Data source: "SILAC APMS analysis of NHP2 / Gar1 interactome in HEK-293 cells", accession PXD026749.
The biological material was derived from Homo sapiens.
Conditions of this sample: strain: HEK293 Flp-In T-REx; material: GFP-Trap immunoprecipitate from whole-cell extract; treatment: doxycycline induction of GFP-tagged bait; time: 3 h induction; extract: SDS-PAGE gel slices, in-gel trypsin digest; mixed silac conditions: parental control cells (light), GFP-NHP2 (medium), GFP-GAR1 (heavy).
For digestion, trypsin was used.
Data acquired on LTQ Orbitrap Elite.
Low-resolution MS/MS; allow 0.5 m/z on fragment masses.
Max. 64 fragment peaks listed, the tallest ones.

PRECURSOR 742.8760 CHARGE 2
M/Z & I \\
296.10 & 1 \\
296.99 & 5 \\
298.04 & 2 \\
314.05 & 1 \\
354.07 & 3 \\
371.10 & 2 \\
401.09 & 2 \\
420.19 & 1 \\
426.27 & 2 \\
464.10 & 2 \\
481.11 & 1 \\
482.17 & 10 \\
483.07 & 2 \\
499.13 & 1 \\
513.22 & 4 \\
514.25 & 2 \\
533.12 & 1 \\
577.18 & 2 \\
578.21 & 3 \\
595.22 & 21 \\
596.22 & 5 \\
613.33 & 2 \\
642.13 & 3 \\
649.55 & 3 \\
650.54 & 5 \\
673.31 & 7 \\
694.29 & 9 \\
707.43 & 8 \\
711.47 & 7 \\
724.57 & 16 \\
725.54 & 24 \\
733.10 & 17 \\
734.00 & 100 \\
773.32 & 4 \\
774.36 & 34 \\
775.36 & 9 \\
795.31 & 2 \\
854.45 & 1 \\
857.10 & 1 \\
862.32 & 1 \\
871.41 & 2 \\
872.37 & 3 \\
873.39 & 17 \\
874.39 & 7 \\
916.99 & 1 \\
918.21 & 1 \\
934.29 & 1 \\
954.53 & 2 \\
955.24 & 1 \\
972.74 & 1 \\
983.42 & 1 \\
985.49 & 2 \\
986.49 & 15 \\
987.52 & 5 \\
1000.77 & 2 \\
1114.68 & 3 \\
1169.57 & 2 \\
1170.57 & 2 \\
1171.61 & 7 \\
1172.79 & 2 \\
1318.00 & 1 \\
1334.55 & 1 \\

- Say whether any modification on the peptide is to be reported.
  Yes, carbamidomethylation on C9 and a SILAC label on K14.

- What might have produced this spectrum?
  QGQGQLVTC[+57.0215]SGAFK[+4.0251]
Certainty: 99%

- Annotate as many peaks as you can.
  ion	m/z
precursor-H2O(2+)	734.00
y7	774.36
b6-NH3	595.22
y8	873.39
y9	986.49
b5-NH3	482.17
b7-NH3	694.29
y7 M+1	775.36
y11	1171.61
y8 M+1	874.39
y6	673.31
b7	711.47
b3-NH3	296.99
y9 M+1	987.52
b6-NH3 M+1	596.22
y12(2+)	650.54
y5	513.22
b4-NH3	354.07
y10	1114.68
b12-NH3	1170.57
y11 M+1	1172.79
b8-NH3	795.31
b5-NH3 M+1	483.07
y4	426.27

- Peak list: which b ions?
  b7.

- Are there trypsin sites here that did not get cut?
  The peptide contains none.